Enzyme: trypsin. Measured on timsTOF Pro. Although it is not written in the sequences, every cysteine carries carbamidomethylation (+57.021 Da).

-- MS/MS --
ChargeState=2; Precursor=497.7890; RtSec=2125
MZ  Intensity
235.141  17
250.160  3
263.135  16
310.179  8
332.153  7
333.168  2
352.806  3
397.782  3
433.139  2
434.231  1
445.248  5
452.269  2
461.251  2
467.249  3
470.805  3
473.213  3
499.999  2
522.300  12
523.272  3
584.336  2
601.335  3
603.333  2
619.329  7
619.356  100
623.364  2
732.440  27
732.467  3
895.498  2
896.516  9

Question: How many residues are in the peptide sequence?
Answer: Length: 8 residues.

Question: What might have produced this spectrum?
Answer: VYIPAYIR - 99%

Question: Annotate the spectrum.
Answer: a2 (235.141); b2 (263.135); y5++ (310.179); y3-NH3 (434.231); y4 (522.300); y5 (619.356); y6 (732.440); y7 (895.498)

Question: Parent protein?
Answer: SapC surface layer protein (CCNA_00215, A0A0H3C4Q7), residues 98 to 105.

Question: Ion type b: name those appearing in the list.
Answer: b2.

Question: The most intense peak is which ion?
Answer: The ion at m/z 619.356 is y5, corresponding to the last 5 residues (PAYIR), charge 1+.